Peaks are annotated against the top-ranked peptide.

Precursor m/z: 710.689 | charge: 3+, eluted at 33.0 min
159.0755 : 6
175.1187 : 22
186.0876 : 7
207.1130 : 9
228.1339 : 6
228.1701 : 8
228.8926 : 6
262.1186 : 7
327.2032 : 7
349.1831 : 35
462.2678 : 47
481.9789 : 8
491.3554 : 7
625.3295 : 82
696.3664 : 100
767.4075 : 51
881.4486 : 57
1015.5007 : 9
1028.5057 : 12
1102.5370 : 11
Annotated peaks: 696.3664 y6 | 625.3295 y5 | 881.4486 y8 | 767.4075 y7 | 462.2678 y4 | 349.1831 y3 | 175.1187 y1 | 1028.5057 y9 | 1102.5370 b12 | 1015.5007 b11 | 228.1701 b2 | 186.0876 internal-NA | 262.1186 internal-FN | 159.0755 internal-TG
Putative peptide: VKAVDTTGAGDSFNAAYLSSR
Confidence: 99%
Modifications: none
Formula: C91H144N26O33
Calculated mass: 2129.0389 Da
Intensity explained: 91%
Backbone bonds with an ion: 10 of 20
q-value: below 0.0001
Source protein: 2-dehydro-3-deoxygluconokinase (CCNA_01110, A0A0H3C5K3)
Organism: Caulobacter vibrioides
Precursor neutral mass: 2129.045 Da

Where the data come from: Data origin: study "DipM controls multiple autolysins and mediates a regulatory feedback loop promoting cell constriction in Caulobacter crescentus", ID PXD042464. The sample originates from Caulobacter vibrioides. Sample conditions: strain: NA1000 derivative; material: cells; extract: anti-FLAG co-immunoprecipitation after formaldehyde crosslinking. The digestion used trypsin. Acquisition: HCD on Q Exactive Plus.